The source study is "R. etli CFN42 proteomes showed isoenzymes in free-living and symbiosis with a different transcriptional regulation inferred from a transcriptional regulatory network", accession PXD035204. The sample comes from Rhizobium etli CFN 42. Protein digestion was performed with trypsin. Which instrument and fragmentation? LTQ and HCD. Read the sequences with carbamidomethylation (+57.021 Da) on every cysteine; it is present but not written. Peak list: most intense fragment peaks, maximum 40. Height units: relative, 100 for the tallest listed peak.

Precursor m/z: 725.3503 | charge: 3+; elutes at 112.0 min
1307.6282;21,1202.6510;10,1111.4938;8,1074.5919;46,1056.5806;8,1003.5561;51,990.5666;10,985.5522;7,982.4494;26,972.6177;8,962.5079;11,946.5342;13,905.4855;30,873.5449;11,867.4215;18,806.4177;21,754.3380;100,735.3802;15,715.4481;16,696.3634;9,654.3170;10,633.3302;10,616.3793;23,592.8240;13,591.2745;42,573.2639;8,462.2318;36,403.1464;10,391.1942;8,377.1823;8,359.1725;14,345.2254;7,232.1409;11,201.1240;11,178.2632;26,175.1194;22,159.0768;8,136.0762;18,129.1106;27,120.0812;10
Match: GEGIQHIAVGTEDIYEATDR 0.99
Modified residues: none | Formula: C92H144N26O35 | Monoisotopic mass: 2173.0287 Da | Error: +0.2 ppm | Matched intensity: 54% | Bond coverage: 12 of 19 | From protein: Probable 4-hydroxyphenylpyruvate dioxygenase protein (RHE_CH01745, Q2K9E6) | Location: 243-262
Annotation: {"136.0762": "immonium Y", "159.0768": "a(2)+", "175.1194": "y(1)+", "391.1942": "y(3)+", "403.1464": "internal GTED", "462.2318": "y(4)+", "573.2639": "y(5)-H2O+", "591.2745": "y(5)+", "654.3170": "b(13)++", "735.3802": "b(7)+", "754.3380": "y(6)+", "806.4177": "b(8)+", "867.4215": "y(7)+", "905.4855": "b(9)+", "962.5079": "b(10)+", "982.4494": "y(8)+", "1111.4938": "y(9)+", "1307.6282": "b(13)+"}